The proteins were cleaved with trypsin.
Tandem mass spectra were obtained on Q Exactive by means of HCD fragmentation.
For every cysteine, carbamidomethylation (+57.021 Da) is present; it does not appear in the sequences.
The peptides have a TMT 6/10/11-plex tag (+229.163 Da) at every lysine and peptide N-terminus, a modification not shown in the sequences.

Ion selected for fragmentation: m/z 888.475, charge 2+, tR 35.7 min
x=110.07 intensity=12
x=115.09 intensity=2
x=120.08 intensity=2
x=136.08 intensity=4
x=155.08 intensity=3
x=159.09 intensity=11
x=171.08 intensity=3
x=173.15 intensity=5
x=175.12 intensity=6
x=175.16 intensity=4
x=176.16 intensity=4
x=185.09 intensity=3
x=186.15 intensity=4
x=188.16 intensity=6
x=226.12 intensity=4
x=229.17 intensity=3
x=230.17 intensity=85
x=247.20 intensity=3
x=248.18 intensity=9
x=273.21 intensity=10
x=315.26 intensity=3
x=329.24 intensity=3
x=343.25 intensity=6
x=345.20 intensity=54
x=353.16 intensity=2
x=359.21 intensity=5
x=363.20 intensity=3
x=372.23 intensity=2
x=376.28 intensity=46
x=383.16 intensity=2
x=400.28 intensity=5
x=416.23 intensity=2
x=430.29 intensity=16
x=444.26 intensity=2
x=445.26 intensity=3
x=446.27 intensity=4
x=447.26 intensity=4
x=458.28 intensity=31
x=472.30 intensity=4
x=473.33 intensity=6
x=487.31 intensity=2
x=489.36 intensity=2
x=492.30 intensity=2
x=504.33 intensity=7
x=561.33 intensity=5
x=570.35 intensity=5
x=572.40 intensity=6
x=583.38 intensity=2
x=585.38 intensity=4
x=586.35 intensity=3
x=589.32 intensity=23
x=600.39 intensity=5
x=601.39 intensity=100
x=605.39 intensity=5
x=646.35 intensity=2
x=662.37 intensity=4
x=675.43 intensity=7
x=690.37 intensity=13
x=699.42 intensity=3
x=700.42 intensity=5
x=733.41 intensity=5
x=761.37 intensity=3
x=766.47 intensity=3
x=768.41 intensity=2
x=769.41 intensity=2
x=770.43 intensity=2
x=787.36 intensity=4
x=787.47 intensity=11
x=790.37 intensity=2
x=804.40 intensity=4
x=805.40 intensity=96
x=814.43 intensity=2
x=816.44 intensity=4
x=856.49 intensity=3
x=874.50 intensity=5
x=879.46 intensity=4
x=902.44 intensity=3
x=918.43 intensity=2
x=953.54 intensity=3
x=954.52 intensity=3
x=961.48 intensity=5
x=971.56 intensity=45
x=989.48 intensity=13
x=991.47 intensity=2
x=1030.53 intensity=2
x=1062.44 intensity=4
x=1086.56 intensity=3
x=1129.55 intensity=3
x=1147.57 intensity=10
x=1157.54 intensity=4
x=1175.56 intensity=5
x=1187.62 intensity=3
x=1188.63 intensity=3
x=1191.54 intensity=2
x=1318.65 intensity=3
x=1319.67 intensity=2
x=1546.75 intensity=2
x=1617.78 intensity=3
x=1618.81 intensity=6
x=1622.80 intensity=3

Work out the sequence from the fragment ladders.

The precursor, m/z 888.475 with charge state 2+, has neutral mass 1774.935 Da.

Series: y; read from: C-terminus; start: water plus a proton (19.018):
y1 376.28: +357.26 = K(+229.16)
y2 504.33: +128.05 = Q
y3 601.39: +97.06 = P
y4 787.47: +186.08 = W
y5 874.50: +87.03 = S
y6 971.56: +97.06 = P
y8 1187.62: +216.06 = a gap (could be D + T, or E + S, in either order)
MH+ minus the last y ion: 588.32 = residues not identified by this step

With a proton (1.007) as the starting point, the b ladder from the N-terminus reads:
b1 345.20: +344.19 = D with the terminal +229.16
b2 458.28: +113.08 = L/I
b3 589.32: +131.04 = M
b4 690.37: +101.05 = T
b5 805.40: +115.03 = D
b6 902.44: +97.04 = P
b7 989.48: +87.04 = S
b8 1175.56: +186.08 = W
From the final b ion to the full peptide (MH+, water subtracted): 582.37 = residues not identified by this step

Record: peptide DIMTDPSWPQK, matched; mass 1774.933 Da, calculated. Caveat: nothing in these steps tells L from I.

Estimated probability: 0.99
Ion assignments:
Imm-W: 159.09
internal PS: 185.09
internal PQ: 226.12
cleaved tag: 230.17
b1: 345.20
y1: 376.28
a2: 430.29
b2: 458.28
y2-NH3: 487.31
y2: 504.33
a3: 561.33
y3-H2O: 583.38
b3: 589.32
y3: 601.39
a4: 662.37
b4: 690.37
y4-NH3: 770.43
y4: 787.47
b5: 805.40
y5-H2O: 856.49
y5: 874.50
precursor-H2O^2+: 879.46
b6: 902.44
y6-H2O: 953.54
y6-NH3: 954.52
a7: 961.48
y6: 971.56
b7: 989.48
a8: 1147.57
b8-H2O: 1157.54
b8: 1175.56
y8: 1187.62
y8 13C: 1188.63